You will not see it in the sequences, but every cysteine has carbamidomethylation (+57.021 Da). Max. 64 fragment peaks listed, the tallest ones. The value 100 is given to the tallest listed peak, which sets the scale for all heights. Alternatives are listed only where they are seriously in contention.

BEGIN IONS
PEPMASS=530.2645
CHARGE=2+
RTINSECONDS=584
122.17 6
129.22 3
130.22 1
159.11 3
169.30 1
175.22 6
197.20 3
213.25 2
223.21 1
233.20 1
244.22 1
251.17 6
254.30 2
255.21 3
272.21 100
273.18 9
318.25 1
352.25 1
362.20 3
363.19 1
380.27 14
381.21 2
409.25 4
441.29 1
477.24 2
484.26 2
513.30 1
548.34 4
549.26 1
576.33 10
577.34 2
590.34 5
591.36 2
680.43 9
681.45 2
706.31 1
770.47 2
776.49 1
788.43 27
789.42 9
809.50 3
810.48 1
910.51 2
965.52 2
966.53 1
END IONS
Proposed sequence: IASDCQLPR
Probability correct: 0.60
Other contenders: KGSWAEEPR 0.15
More than one peptide fits the precursor and some of the fragments.
Peaks accounted for for the leading candidate:
272.21  y2 or b3
788.43  y6 or b7
175.22  y1

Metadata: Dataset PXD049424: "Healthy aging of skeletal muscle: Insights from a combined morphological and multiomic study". The sample originates from Homo sapiens. Conditions of this sample: material: skeletal muscle biopsy; clinical group: healthy (no neuromuscular disorder); extract: whole tissue protein lysate, tryptic digest. Digestion was done with trypsin. Spectra from Orbitrap Fusion Lumos, fragmentation method HCD. Fragments were measured at unit resolution, so match them within 0.5 m/z.